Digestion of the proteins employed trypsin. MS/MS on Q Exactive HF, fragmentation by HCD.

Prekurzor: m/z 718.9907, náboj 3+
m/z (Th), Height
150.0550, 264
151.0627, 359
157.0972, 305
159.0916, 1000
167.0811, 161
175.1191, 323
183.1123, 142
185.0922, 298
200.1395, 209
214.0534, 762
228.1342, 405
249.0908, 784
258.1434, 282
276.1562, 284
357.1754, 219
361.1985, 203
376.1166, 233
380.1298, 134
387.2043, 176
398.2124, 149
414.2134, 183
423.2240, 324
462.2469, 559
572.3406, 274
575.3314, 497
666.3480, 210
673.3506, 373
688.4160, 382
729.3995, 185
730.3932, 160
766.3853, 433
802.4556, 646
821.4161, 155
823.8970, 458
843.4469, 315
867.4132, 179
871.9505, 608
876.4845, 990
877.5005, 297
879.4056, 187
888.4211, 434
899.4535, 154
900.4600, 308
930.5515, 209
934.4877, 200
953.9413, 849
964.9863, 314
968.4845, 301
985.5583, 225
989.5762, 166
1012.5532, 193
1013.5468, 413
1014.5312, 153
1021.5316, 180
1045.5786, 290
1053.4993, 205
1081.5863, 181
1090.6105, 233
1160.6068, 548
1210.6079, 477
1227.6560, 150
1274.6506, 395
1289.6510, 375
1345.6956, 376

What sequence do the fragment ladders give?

Charge 3+ and m/z 718.9907 put the neutral mass of the precursor at 2153.950 Da.

y series (read from the C-terminus; start 19.018, water plus a proton):
y1 175.1191: +156.1013 = R
y2 361.1985: +186.0794 = W
y3 462.2469: +101.0484 = T
y4 575.3314: +113.0845 = L/I
y5 688.4160: +113.0846 = L/I
y6 802.4556: +114.0396 = N
y7 930.5515: +128.0959 = K
y8 1045.5786: +115.0271 = D
y9 1160.6068: +115.0282 = D
y10 1274.6506: +114.0438 = N
y11 1345.6956: +71.0450 = A
From the last y ion up to MH+: 809.26 = a gap, left open

b ladder, starting at 1.007 for a proton, read from the N-terminus:
b2 249.0908: +248.0835 = possibly M(+15.99) + T (order not shown)
b3 380.1298: +131.0390 = M

Given the precursor mass, the b ion at 380.1298 and the y ion at 1345.6956 break bonds that are 430.14 apart: a gap, left open

What the steps support is [248.0835]M[430.14]ANDDKNLLTWR; they leave the rest open. Any L could be I.

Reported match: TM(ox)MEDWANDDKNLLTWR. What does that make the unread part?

The gap of 248.0835 is TM(ox), calculated 248.083.
The gap of 430.14 is EDW, calculated 430.149.
Whole peptide: calculated 2153.951 Da, measured 2153.950.

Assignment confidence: high, 99%
Annotated peaks: {"159.0916": "imm W", "175.1191": "y(1)", "185.0922": "b(2)-CH4SO", "249.0908": "b(2)", "361.1985": "y(2)", "376.1166": "int. MED", "380.1298": "b(3)", "462.2469": "y(3)", "575.3314": "y(4)", "673.3506": "y(11)^2", "688.4160": "y(5)", "766.3853": "y(12)^2", "802.4556": "y(6)", "823.8970": "y(13)^2", "888.4211": "y(14)^2", "930.5515": "y(7)", "953.9413": "y(15)^2", "1045.5786": "y(8)", "1160.6068": "y(9)", "1274.6506": "y(10)", "1345.6956": "y(11)"}
Further peaks fit a co-eluting peptide: AGVWGLTDEHTIPIYNIEK (3+), giving b(3) 228.1342, y(2) 276.1562, b(4) 414.2134, y(5) 666.3480, y(7) 876.4845, y(9) 1090.6105